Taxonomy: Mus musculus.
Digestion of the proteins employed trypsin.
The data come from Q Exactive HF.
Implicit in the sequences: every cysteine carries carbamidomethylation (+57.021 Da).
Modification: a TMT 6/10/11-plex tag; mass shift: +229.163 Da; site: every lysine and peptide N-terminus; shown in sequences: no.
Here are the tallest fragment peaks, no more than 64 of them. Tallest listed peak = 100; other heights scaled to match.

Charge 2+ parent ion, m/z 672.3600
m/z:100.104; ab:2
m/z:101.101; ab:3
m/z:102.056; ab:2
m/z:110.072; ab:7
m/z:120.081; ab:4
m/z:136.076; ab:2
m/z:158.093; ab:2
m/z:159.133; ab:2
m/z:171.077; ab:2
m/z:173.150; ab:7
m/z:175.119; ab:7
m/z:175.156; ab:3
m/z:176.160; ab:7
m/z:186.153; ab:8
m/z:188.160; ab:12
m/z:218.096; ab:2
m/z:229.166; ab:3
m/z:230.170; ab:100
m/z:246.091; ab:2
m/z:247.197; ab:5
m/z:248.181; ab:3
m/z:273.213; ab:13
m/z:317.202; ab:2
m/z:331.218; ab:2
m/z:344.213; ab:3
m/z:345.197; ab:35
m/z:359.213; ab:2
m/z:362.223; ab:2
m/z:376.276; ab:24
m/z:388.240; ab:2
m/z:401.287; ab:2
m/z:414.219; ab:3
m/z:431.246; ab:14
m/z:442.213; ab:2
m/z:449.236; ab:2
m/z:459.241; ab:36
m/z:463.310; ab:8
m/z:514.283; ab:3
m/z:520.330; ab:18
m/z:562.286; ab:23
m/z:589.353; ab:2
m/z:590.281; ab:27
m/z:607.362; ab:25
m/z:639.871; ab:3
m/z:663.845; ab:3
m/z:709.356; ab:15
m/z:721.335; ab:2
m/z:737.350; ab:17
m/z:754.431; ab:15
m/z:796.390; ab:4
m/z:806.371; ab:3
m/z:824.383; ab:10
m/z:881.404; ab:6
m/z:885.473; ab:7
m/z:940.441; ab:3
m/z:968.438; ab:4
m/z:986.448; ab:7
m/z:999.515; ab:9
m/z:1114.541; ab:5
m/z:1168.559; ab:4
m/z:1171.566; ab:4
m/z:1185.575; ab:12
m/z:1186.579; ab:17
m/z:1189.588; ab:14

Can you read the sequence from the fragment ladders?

At charge 2+, a precursor m/z of 672.3600 gives a neutral mass of 1342.705 Da.

y ladder, read from the C-terminal end, beginning with water plus a proton (19.018):
y1 376.276: +357.258 = K(+229.16)
y2 463.310: +87.034 = S
y3 520.330: +57.020 = G
y4 607.362: +87.032 = S
y5 754.431: +147.069 = F
y6 885.473: +131.042 = M
y7 999.515: +114.042 = N
Last y -> MH+ (whole peptide): 344.20 = D with the terminal +229.16

b ions in order from the N-terminus, measured from a proton (1.007):
b1 345.197: +344.190 = D with the terminal +229.16
b2 459.241: +114.044 = N
b3 590.281: +131.040 = M
b4 737.350: +147.069 = F
b5 824.383: +87.033 = S
b6 881.404: +57.021 = G
b7 968.438: +87.034 = S
The whole peptide (MH+ - H2O) lies 357.26 above the last b ion, matching K(+229.16)

The sequence assigned to this spectrum is DNMFSGSK, and its computed mass is 1342.696 Da.

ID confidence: high
Identified fragments: {"whole tag": 230.170, "b2": 459.241, "b1": 345.197, "b3": 590.281, "y4": 607.362, "y1": 376.276, "a3": 562.286, "y3": 520.330, "b4": 737.350, "a4": 709.356, "y5": 754.431, "a2": 431.246, "b5": 824.383, "y7": 999.515, "y2": 463.310, "y6": 885.473, "b6": 881.404, "F immonium": 120.081, "b7": 968.438, "a5": 796.390, "a7": 940.441, "prec-NH3^2+": 663.845, "b5-H2O": 806.371, "b2-NH3": 442.213, "int. NM-CO": 218.096, "a1": 317.202, "int. NM": 246.091, "y4-H2O": 589.353}